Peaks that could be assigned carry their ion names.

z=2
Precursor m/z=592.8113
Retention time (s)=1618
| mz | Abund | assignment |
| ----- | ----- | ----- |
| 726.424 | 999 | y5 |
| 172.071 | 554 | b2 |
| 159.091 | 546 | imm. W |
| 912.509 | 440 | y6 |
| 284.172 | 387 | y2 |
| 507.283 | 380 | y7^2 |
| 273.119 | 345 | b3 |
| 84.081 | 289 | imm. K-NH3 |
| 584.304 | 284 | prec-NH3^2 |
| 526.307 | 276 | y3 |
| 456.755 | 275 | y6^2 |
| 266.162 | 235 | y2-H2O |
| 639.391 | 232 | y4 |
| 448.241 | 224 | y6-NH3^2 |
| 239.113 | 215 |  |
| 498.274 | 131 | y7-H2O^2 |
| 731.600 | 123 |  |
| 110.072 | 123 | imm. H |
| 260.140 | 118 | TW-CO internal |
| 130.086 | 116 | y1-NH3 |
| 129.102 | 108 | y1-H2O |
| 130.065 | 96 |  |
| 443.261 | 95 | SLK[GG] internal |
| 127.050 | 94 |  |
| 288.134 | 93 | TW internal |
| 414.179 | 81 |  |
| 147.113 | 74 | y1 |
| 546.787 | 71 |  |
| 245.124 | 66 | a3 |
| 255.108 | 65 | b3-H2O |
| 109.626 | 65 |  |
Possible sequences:
- GNTWSLK[GG]HK | 0.99
Modified residues: a diglycine remnant of ubiquitin on K7 | Theoretical neutral mass: 1183.6098 Da | Intensity explained: 90% | Bond coverage: 7 of 8 | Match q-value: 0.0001 | Protein's organism: Mus musculus

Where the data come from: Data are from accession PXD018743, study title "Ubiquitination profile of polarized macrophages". Sample organism: Mus musculus. Experimental condition: material: macrophages; treatment: vehicle (PBS); extract: K-ε-GG ubiquitin remnant peptide enrichment. Digestion of the proteins employed trypsin. Acquisition details: instrument Q Exactive, fragmentation HCD.